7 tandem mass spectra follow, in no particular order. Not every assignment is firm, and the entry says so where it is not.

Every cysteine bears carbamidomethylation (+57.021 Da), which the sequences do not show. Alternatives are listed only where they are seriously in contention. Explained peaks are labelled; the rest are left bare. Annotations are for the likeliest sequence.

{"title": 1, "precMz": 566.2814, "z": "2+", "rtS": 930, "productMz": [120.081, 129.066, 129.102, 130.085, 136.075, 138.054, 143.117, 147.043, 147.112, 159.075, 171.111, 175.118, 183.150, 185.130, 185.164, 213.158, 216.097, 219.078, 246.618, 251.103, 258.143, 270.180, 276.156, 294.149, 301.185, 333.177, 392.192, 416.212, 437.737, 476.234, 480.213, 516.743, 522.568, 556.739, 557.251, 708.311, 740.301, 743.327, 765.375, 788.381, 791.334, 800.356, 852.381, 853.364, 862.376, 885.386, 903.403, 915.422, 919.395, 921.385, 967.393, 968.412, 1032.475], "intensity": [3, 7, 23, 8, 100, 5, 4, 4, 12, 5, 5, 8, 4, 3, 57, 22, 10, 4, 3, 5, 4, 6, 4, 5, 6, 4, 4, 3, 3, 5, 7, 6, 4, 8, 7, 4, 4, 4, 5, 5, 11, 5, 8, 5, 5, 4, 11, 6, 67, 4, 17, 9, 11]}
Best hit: unassigned

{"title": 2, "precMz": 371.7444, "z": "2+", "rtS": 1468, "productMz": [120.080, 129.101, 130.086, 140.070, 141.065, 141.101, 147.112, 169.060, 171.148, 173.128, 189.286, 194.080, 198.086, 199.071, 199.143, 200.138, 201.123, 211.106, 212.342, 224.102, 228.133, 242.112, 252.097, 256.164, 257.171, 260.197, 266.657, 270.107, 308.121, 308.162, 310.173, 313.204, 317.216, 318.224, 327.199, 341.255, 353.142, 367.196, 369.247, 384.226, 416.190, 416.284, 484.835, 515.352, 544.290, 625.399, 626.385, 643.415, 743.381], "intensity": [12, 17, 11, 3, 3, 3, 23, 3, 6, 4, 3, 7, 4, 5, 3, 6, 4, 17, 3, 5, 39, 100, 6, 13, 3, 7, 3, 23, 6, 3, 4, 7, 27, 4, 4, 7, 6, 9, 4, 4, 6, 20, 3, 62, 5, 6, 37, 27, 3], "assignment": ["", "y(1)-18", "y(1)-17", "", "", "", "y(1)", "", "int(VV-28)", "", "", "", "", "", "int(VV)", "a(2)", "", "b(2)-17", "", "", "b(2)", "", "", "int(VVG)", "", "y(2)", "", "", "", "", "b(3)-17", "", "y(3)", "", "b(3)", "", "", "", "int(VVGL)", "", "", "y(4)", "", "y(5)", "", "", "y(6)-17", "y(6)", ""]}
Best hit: VQVVGLK
Conf.: 98%
Chemical formula: C34H63N9O9
Precursor error: -0.8 ppm
Matched intensity: 56%

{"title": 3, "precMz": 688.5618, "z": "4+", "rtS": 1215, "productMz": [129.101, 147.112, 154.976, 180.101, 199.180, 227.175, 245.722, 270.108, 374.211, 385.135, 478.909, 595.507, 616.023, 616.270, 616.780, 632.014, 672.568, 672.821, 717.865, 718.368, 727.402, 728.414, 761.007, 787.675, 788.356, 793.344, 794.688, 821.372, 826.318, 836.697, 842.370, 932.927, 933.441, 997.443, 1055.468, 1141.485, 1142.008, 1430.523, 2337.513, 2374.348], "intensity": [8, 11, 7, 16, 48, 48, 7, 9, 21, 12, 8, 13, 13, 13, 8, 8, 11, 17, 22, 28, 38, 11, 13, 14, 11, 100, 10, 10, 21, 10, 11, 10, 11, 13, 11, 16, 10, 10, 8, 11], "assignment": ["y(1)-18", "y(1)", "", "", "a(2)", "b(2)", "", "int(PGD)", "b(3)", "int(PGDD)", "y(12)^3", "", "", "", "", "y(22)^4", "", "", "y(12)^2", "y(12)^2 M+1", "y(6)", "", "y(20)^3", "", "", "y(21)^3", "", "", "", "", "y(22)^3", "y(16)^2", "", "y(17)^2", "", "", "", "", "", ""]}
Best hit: LLM[+15.9949]PGDDEADEDHQNRGDPNLQQK
Conf.: 90%
Chemical formula: C111H175N35O45S
Precursor error: -0.8 ppm
Matched intensity: 60%

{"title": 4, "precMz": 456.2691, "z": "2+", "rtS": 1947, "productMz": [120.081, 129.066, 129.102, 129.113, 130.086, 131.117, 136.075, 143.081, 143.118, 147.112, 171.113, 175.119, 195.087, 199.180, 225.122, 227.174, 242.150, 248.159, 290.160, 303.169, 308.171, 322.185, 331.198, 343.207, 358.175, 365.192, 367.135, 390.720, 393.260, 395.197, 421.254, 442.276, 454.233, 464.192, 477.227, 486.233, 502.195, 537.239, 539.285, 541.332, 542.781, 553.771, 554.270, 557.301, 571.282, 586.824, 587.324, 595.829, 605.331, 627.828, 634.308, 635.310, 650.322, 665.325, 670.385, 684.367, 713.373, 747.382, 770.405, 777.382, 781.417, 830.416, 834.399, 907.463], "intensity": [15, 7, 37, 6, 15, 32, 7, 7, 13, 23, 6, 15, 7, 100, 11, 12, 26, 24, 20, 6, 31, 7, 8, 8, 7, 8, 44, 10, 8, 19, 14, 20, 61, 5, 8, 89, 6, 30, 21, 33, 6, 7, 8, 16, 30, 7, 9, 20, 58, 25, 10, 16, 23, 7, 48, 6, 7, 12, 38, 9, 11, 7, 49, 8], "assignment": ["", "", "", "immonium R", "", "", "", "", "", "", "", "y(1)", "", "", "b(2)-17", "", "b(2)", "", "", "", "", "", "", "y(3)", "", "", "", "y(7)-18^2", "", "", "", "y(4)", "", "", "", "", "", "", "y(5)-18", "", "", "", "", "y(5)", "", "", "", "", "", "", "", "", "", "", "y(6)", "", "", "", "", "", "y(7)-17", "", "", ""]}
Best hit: LQLDVPAR
Conf.: 85%
Other contenders: another sequence or form [15%]
Chemical formula: C40H70N12O12
Precursor error: +0.0 ppm
Matched intensity: 15%

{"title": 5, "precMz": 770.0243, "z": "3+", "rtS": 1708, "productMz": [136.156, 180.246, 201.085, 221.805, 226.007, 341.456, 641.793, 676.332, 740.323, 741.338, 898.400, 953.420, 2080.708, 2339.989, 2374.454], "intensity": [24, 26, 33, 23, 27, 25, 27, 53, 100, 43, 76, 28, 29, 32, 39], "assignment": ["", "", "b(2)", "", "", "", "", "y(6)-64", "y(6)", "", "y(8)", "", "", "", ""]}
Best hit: EAILEHQM[+15.9949]SVQQGTPSDM[+15.9949]FK
Conf.: 60%
Other contenders: another sequence or form [40%]

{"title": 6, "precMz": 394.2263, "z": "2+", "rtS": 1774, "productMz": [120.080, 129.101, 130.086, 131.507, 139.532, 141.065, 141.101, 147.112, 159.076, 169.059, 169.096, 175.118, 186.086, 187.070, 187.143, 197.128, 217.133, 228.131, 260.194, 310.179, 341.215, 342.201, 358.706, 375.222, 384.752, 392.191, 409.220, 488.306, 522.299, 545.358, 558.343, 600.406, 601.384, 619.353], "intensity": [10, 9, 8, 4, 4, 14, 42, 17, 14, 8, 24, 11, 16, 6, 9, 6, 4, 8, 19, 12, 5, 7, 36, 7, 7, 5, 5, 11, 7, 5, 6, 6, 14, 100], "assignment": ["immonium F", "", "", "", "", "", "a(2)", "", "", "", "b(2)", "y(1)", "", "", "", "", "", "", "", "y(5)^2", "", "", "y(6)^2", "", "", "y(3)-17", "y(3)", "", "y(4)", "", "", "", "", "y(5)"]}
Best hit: APPISFR
Conf.: 85%
Other contenders: another sequence or form [15%]
Chemical formula: C37H58N10O9
Precursor error: -1.0 ppm
Matched intensity: 54%

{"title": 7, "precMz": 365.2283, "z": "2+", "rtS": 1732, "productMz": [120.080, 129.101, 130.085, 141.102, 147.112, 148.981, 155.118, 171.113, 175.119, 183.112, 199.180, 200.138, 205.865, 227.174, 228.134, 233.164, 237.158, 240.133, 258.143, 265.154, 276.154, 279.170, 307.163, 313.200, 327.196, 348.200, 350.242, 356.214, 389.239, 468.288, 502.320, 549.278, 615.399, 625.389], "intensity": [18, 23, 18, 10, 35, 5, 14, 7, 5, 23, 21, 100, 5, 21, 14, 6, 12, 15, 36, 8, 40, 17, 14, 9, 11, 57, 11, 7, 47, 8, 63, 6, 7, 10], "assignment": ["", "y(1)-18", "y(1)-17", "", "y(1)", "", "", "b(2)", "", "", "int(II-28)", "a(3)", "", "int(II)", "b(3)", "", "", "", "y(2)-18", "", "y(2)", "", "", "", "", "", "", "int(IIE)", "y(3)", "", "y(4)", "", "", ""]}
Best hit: VAGIIEK
Conf.: 40%
Other contenders: VAGLLEK [40%]; another sequence or form [20%]
These differ only by I and L, which have the same mass.

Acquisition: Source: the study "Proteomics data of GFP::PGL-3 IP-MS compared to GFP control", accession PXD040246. Sample source (organism): Caenorhabditis elegans. Sample details: material: embryos; treatment: heat stress (26 °C); extract: GFP-Trap immunoprecipitation. The digest was prepared with trypsin. Instrument used: Orbitrap Exploris 480. Fragmentation used: HCD.